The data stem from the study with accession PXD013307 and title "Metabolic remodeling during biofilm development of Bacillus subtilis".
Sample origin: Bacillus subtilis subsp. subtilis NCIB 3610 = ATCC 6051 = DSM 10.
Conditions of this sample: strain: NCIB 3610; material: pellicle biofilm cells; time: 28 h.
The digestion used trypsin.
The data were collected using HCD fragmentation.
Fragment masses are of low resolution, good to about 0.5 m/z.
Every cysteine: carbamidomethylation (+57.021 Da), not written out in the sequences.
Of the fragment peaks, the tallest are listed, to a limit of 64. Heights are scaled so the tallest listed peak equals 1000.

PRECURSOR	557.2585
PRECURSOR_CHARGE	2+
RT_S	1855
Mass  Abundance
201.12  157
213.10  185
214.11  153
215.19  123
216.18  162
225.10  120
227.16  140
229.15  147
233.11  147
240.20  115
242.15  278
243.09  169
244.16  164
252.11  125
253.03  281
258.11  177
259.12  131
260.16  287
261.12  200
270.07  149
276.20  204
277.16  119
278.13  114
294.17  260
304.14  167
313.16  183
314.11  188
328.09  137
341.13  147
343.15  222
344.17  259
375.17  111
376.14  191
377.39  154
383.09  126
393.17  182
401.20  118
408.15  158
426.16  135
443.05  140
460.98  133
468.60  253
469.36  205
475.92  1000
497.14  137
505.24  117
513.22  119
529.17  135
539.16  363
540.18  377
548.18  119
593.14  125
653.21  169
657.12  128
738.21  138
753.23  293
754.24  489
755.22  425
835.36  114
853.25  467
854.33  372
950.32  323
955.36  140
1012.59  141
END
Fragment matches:
a2	233.11
b2	261.12
y2	294.17
y3-H2O	375.17
b3	376.14
y3	393.17
y8++	475.92
y4-NH3	505.24
p-H2O++	548.18
y6	738.21
y7-H2O	835.36
y7	853.25
y8	950.32
Candidate: YPDDTEVFK
Confidence: 99%
Not ruled out: nothing close
Formula: C51H72N10O18 | Mass error: -0.1 ppm | Intensity explained: 26% | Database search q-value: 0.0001 | Protein match: Uncharacterized lipoprotein YerH (yerH, O34629) | Position in protein: 293-301 | Observed mass: 1112.502 Da | Residues whose order the peaks leave open: D4-E6, F8-K9